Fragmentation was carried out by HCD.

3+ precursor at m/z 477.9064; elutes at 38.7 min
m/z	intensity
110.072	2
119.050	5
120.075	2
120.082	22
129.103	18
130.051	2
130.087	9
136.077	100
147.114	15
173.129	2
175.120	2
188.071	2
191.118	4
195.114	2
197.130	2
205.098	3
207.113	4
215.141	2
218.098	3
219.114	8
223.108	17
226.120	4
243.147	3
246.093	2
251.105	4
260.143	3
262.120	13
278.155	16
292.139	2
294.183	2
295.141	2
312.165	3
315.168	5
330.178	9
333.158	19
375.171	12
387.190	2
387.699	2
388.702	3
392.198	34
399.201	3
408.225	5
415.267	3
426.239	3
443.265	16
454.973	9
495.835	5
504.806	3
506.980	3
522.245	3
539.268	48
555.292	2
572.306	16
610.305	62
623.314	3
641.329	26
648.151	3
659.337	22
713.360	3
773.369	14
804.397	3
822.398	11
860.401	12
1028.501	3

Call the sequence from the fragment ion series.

Neutral precursor mass: 1430.697 Da, from m/z 477.9064 at charge 3+.

y ions read from the C-terminal end; the starting point is water plus a proton (19.018):
y1 147.114: +128.096 = K
y2 278.155: +131.041 = M
y3 392.198: +114.043 = N
y4 539.268: +147.070 = F
y5 610.305: +71.037 = A
y6 773.369: +163.064 = Y
y7 860.401: +87.032 = S
Last y -> MH+ (whole peptide): 571.30 = an open gap

Beginning at a proton (1.007), read the b ions from the N-terminus:
b2 243.147: +242.140 = maybe E + L/I, or K + N; order not shown
b3 330.178: +87.031 = S
b4 443.265: +113.087 = L/I
b5 572.306: +129.041 = E
b6 659.337: +87.031 = S
b7 822.398: +163.061 = Y

These steps get as far as <242.140>SLESYAFNMK, leaving the gaps open. Any L could be I.

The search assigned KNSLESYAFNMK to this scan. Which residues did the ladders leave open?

242.140: KN, 242.138 by calculation
Whole peptide: calculated 1430.686 Da, measured 1430.697.

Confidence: near certain
Marked peaks: 136.077: Imm-Y, 610.305: y5, 539.268: y4, 392.198: y3, 641.329: b6-H2O, 659.337: b6, 120.082: Imm-F, 333.158: AFN internal, 129.103: y1-H2O, 223.108: SY-CO internal, 443.265: b4, 278.155: y2, 572.306: b5, 147.114: y1, 773.369: y6, 262.120: FN internal, 375.171: y3-NH3, 860.401: y7, 822.398: b7, 130.087: y1-NH3, 330.178: b3, 219.114: AF internal, 315.168: NSL internal, 226.120: b2-NH3, 251.105: SY internal, 191.118: AF-CO internal, 426.239: b4-NH3, 522.245: y4-NH3, 243.147: b2, 804.397: b7-H2O, 218.098: NM-CO internal, 312.165: b3-H2O, 415.267: a4, 260.143: y2-H2O, 387.190: y6(2+), 246.093: NM internal